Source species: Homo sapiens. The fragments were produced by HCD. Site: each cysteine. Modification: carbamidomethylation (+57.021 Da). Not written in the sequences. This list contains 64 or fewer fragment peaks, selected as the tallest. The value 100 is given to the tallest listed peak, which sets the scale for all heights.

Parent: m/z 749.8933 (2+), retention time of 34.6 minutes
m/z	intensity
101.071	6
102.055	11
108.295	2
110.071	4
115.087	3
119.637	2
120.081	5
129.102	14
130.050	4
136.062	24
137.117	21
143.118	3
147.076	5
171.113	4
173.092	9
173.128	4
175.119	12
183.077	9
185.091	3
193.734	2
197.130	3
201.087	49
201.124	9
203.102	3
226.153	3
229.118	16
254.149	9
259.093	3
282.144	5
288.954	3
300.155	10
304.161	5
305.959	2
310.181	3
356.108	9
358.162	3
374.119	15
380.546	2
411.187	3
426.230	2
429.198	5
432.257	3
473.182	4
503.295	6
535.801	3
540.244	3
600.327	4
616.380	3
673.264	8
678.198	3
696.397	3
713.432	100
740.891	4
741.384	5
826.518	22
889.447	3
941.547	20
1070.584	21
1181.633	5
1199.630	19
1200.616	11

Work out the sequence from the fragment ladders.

Converting the precursor at m/z 749.8933 (2+) to neutral mass gives 1497.772 Da.

y series (read from the C-terminus; start 19.018, water plus a proton):
y1 175.119: +156.101 = R
y2 304.161: +129.042 = E
y3 432.257: +128.096 = K
y4 503.295: +71.038 = A
y5 616.380: +113.085 = L/I
y6 713.432: +97.052 = P
y7 826.518: +113.086 = L/I
y8 941.547: +115.029 = D
y9 1070.584: +129.037 = E
y10 1199.630: +129.046 = E
MH+ - last y ion: 299.15 = a gap, perhaps L/I + W

The b series goes from the N-terminus, and its starting value is a proton (1.007):
b2 201.087: +200.080 = a gap, perhaps A + E
b3 300.155: +99.068 = V
b4 429.198: +129.043 = E
b6 673.264: +244.066 = a gap, perhaps D + E

From these steps alone: {200.080}VEEDLPLAKER. Read L as L or I.

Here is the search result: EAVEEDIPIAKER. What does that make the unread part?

Gap 200.080 -> EA (200.080)
The peptide's calculated mass is 1497.767 Da.

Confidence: 0.99
Fragment matches: 102.06 is a1; 143.12 is int(AV-CO); 171.11 is int(AV); 173.09 is a2; 175.12 is y1; 183.08 is b2-H2O; 201.09 is b2; 201.12 is int(VE-CO); 229.12 is int(VE); 259.09 is int(EE); 282.14 is b3-H2O; 300.16 is b3; 304.16 is y2; 356.11 is int(EED-H2O); 358.16 is int(VEE); 374.12 is int(EED); 411.19 is b4-H2O; 429.20 is b4; 432.26 is y3; 503.30 is y4; 535.80 is y9^2; 600.33 is y10^2; 616.38 is y5; 673.26 is b6; 696.40 is y6-NH3; 713.43 is y6; 740.89 is prec-H2O^2; 741.38 is prec-NH3^2; 826.52 is y7; 941.55 is y8; 1070.58 is y9; 1181.63 is y10-H2O; 1199.63 is y10